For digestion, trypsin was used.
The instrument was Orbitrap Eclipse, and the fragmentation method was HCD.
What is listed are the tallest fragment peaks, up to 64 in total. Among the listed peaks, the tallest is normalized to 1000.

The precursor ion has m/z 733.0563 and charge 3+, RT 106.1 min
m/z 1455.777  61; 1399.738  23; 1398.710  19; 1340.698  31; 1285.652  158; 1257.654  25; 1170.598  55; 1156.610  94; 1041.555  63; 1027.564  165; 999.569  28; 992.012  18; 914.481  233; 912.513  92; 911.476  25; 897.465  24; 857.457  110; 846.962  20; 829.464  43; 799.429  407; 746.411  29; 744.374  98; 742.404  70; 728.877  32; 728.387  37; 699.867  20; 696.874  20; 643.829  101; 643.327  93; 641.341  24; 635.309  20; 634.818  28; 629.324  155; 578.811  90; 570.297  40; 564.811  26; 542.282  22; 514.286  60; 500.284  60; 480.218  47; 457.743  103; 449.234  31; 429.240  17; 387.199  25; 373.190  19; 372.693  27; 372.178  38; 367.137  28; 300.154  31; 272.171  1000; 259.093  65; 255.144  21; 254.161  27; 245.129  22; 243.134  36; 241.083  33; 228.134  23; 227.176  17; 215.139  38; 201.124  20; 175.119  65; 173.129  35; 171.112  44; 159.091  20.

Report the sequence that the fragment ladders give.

Precursor m/z 733.0563, charge 3+, neutral mass 2196.147 Da.

y series, read from the C-terminus, beginning at water plus a proton (19.018):
y1 175.119: +156.101 = R
y2 272.171: +97.052 = P
y3 387.199: +115.028 = D
y4 500.284: +113.085 = L/I
y5 629.324: +129.040 = E
y6 742.404: +113.080 = L/I
y7 799.429: +57.025 = G
y8 912.513: +113.084 = L/I
y9 1041.555: +129.042 = E
y10 1170.598: +129.043 = E
y12 1340.698: +170.100 = a mass that would fit A + V, or G + L/I
Remainder from the last y ion to MH+: 856.46 = a stretch of undetermined residues

b ions, from the N-terminus, starting at a proton (1.007):
b2 254.161: +253.154 = a mass that would fit P + R
b(n) 744.374: +490.213 = a stretch of undetermined residues
b(n) 857.457: +113.083 = L/I
b(n) 914.481: +57.024 = G
b(n) 1027.564: +113.083 = L/I
b(n) 1156.610: +129.046 = E
b(n) 1285.652: +129.042 = E
b(n) 1455.777: +170.125 = a mass that would fit A + V, or G + L/I

So far the sequence reads [253.154][490.213]LGLEELGLELDPR, with masses in place of the unread parts. L stands for leucine or isoleucine, which have the same mass.

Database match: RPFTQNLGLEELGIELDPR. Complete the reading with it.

- RP: calculated 253.154, observed 253.154
- FTQN: calculated 490.218, observed 490.213
Peptide mass: 2196.154 Da (calculated).

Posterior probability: 99%
Annotated peaks:
mz,ion
171.11,internal LG
175.12,y1
215.14,internal LE-CO
228.13,internal NL
241.08,internal EE-H2O
243.13,internal LE
245.13,internal PF
254.16,b2
255.14,y2-NH3
259.09,internal EE
272.17,y2
300.15,internal GLE
372.18,internal LEE
372.69,b6++
387.20,y3
429.24,b7++
449.23,b8-NH3++
457.74,b8++
500.28,y4
514.29,b9++
570.30,b10-NH3++
578.81,b10++
629.32,y5
634.82,b11-NH3++
643.33,b11++
643.83,b11++ isotope
699.87,b12++
728.39,b13++
742.40,y6
744.37,b6
799.43,y7
829.46,a7
857.46,b7
897.47,b8-NH3
912.51,y8
914.48,b8
999.57,a9
1027.56,b9
1041.56,y9
1156.61,b10
1170.60,y10
1257.65,a11
1285.65,b11
1340.70,y12
1398.71,b12
1455.78,b13